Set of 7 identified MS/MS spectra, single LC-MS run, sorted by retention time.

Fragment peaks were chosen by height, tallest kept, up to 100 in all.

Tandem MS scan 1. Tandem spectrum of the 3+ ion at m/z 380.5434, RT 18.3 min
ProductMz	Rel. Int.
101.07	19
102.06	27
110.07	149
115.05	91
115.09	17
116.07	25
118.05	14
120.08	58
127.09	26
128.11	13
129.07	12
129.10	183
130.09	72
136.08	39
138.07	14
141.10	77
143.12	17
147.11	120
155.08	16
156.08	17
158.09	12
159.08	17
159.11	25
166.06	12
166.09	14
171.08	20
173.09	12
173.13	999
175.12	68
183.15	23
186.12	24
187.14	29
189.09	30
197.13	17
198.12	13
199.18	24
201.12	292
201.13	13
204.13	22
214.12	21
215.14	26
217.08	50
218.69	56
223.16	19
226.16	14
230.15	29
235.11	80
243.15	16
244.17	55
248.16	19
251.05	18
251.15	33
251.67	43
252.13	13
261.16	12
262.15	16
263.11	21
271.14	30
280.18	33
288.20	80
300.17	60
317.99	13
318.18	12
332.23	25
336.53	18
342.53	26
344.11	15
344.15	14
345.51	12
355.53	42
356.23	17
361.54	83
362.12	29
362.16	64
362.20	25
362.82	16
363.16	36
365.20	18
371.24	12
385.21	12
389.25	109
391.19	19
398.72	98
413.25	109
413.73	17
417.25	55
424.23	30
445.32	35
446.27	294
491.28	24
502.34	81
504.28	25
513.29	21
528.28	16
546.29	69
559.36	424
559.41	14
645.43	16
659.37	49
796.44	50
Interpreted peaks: 175.12 = y1 | 288.20 = y2 | 417.25 = y3 | 546.29 = y4 | 659.37 = y5 | 796.44 = y6 | 398.72 = y6++ | 362.20 = b5++ | 158.09 = y1-NH3 | 528.28 = y4-H2O | 102.06 = imm E | 110.07 = imm H
Proposed sequence: TK[+114.0429]HLEELR
Conf.: 0.90

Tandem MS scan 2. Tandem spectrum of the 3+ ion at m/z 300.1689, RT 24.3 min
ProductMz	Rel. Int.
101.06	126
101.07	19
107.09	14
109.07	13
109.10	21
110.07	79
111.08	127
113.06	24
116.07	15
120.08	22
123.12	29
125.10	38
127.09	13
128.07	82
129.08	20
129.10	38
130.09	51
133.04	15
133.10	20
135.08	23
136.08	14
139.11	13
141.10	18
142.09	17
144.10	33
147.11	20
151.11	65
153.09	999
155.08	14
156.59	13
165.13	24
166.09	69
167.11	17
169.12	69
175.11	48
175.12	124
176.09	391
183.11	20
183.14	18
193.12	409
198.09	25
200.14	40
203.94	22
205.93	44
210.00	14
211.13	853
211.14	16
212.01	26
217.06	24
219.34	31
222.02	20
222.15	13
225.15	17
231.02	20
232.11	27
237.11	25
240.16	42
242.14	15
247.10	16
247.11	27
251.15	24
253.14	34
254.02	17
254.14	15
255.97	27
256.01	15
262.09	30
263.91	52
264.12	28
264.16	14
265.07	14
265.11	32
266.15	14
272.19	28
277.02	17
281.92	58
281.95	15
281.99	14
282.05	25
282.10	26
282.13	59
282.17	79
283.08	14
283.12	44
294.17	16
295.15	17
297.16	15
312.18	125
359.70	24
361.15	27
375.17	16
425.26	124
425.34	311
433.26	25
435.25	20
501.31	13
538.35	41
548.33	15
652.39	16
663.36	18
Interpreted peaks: 175.12 = y1 | 312.18 = y2 | 156.59 = y2++ | 425.26 = y3 | 538.35 = y4 | 652.39 = y5 | 247.11 = b2 | 361.15 = b3 | 295.15 = y2-NH3 | 183.11 = b2-CH4SO | 297.16 = b3-CH4SO | 294.17 = precursor-H2O+++ | 110.07 = imm H
Proposed sequence: VM[+15.9949]NILHR
Conf.: 0.90

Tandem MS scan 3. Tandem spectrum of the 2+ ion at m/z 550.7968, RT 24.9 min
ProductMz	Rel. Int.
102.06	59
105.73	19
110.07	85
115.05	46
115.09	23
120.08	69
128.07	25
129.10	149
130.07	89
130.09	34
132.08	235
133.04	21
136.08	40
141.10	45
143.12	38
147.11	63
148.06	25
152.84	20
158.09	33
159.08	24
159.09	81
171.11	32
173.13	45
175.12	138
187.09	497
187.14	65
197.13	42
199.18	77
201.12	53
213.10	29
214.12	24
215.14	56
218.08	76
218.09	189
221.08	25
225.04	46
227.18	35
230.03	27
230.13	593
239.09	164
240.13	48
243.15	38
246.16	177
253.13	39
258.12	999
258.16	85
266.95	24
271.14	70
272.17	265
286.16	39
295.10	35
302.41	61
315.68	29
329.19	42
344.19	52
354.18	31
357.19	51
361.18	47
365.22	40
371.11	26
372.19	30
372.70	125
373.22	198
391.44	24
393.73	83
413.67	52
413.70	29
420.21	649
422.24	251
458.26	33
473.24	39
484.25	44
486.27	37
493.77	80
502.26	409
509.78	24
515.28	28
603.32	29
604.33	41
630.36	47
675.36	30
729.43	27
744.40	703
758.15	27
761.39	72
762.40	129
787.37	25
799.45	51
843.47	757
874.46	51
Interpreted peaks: 175.12 = y1 | 272.17 = y2 | 373.22 = y3 | 502.26 = y4 | 744.40 = y5 | 372.70 = y5++ | 843.47 = y6 | 422.24 = y6++ | 515.28 = y7++ | 258.12 = b2 | 357.19 = b3 | 158.09 = y1-NH3 | 484.25 = y4-H2O | 230.13 = a2 | 329.19 = a3 | 258.16 = internal-WV-CO | 286.16 = internal-WV | 344.19 = internal-K[+114.0429]E-CO | 354.18 = internal-K[+114.0429]E-H2O | 372.19 = internal-K[+114.0429]E | 473.24 = internal-K[+114.0429]ET | 102.06 = imm E | 159.09 = imm W
Proposed sequence: AWVK[+114.0429]ETPR
Conf.: 0.99

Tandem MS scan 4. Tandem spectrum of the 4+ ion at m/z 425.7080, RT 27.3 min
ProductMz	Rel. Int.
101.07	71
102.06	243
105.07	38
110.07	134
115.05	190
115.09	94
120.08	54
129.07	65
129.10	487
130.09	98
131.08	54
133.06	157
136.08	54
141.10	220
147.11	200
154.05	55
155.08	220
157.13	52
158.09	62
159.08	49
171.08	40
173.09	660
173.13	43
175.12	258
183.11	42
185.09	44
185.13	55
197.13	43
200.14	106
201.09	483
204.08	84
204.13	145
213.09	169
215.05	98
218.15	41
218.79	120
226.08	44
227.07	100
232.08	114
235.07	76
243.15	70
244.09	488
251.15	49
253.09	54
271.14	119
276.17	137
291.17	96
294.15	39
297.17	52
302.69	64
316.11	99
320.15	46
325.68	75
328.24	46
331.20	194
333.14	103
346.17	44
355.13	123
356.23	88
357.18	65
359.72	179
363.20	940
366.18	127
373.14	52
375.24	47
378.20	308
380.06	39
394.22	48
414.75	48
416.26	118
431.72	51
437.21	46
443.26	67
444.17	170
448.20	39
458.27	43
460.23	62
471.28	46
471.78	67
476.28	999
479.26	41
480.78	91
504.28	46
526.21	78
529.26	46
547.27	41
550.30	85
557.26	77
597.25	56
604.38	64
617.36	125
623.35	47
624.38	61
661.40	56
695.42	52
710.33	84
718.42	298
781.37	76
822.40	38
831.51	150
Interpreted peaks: 147.11 = y1 | 204.13 = y2 | 291.17 = y3 | 378.20 = y4 | 822.40 = y7 | 460.23 = y8++ | 232.08 = b2 | 597.25 = b5 | 710.33 = b6 | 781.37 = b7 | 129.10 = y1-H2O | 130.09 = y1-NH3 | 204.08 = a2 | 110.07 = imm H
Proposed sequence: AC[+57.0215]LDHLAPDSK[+114.0429]SSGK
Conf.: 0.90

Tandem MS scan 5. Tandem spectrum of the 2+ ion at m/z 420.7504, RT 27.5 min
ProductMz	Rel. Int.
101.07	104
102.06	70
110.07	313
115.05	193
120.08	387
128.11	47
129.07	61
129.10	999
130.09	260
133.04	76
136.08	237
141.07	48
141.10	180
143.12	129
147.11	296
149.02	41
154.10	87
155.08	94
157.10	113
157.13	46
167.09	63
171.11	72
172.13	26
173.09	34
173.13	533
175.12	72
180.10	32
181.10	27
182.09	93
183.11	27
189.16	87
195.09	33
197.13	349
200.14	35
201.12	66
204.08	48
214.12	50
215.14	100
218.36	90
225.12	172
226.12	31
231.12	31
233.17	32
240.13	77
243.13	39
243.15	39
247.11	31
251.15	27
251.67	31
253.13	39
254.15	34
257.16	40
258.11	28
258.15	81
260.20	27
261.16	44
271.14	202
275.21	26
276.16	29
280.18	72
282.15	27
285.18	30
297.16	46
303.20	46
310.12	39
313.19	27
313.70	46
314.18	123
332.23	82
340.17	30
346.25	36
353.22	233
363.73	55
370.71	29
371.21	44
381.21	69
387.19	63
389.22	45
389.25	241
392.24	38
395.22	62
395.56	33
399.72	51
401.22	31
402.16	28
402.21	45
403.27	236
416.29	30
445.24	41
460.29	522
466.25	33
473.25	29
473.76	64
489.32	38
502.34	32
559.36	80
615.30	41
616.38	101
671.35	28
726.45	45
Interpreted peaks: 147.11 = y1 | 389.25 = y2 | 460.29 = y3 | 559.36 = y4 | 280.18 = y4++ | 616.38 = y5 | 225.12 = b2 | 282.15 = b3 | 381.21 = b4 | 129.10 = y1-H2O | 130.09 = y1-NH3 | 197.13 = a2 | 254.15 = a3 | 353.22 = a4 | 101.07 = imm Q
Proposed sequence: [-17.0265]-QLGVAK[+114.0429]K
Conf.: 0.99

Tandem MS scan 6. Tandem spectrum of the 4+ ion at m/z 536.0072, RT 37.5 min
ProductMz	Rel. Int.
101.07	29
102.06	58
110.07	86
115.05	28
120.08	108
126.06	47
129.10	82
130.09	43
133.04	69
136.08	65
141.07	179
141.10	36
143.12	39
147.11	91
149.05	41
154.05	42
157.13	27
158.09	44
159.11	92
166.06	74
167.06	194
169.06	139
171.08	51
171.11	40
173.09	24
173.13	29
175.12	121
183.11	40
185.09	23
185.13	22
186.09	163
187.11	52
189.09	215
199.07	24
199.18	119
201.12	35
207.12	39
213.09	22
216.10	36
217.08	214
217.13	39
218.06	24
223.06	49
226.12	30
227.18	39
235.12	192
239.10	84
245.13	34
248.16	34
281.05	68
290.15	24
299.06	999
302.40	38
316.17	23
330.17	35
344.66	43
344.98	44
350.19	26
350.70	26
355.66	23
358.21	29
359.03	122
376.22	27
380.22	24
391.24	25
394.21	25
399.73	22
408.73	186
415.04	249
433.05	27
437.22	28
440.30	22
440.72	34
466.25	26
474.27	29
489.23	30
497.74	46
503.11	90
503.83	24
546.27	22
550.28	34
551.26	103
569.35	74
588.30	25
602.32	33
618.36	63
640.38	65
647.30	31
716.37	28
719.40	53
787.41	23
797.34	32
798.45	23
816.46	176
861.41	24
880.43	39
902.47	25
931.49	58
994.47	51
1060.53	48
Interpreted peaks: 147.11 = y1 | 248.16 = y2 | 376.22 = y3 | 618.36 = y4 | 719.40 = y5 | 816.46 = y6 | 408.73 = y6++ | 931.49 = y7 | 466.25 = y7++ | 1060.53 = y8 | 861.41 = y14++ | 186.09 = b2 | 129.10 = y1-H2O | 130.09 = y1-NH3 | 358.21 = y3-H2O | 798.45 = y6-H2O | 399.73 = y6-H2O++ | 169.06 = b2-NH3 | 647.30 = b6-NH3 | 158.09 = a2 | 316.17 = internal-PFA | 550.28 = internal-PHPFA | 101.07 = imm Q | 102.06 = imm E | 110.07 = imm H | 120.08 = imm F | 133.04 = imm C(cam)
Proposed sequence: ANPHPFAC[+57.0215]SVEDPTK[+114.0429]QTK
Conf.: 0.99

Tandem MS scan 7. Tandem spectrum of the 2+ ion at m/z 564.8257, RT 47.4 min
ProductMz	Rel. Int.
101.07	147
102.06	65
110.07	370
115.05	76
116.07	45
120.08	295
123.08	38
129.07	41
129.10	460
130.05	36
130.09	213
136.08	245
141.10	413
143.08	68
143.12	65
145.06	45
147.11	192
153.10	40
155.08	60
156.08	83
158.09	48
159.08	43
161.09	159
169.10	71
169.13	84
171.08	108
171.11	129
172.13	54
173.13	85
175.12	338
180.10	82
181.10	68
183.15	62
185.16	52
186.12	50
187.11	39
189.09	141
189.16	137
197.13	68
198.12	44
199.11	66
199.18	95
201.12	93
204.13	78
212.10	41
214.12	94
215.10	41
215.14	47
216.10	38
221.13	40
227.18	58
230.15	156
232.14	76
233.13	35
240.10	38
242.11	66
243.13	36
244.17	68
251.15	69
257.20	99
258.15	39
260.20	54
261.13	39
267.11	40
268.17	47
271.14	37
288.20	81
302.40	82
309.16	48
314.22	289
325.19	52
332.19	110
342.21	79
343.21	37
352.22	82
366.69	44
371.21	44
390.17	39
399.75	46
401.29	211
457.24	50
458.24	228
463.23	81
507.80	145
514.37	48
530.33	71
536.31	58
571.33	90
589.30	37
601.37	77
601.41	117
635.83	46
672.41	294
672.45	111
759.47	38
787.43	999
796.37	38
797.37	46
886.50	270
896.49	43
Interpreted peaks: 175.12 = y1 | 288.20 = y2 | 401.29 = y3 | 530.33 = y4 | 601.37 = y5 | 672.41 = y6 | 787.43 = y7 | 886.50 = y8 | 342.21 = b2 | 457.24 = b3 | 158.09 = y1-NH3 | 325.19 = b2-NH3 | 314.22 = a2 | 102.06 = imm E
Proposed sequence: K[+114.0429]VDAAELLR
Conf.: 0.99

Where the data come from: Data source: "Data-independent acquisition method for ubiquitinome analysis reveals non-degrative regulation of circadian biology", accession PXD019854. The sample comes from Homo sapiens. Recorded for this sample: strain: U2OS; material: cells; treatment: MG132 (proteasome inhibitor); dose: 10 µM; time: 4 h; medium: DMEM with 10% fetal bovine serum; extract: diGly (K-ε-GG) antibody enrichment; fraction: pool P1. Digestion protease: trypsin. Measured on Q Exactive (HCD).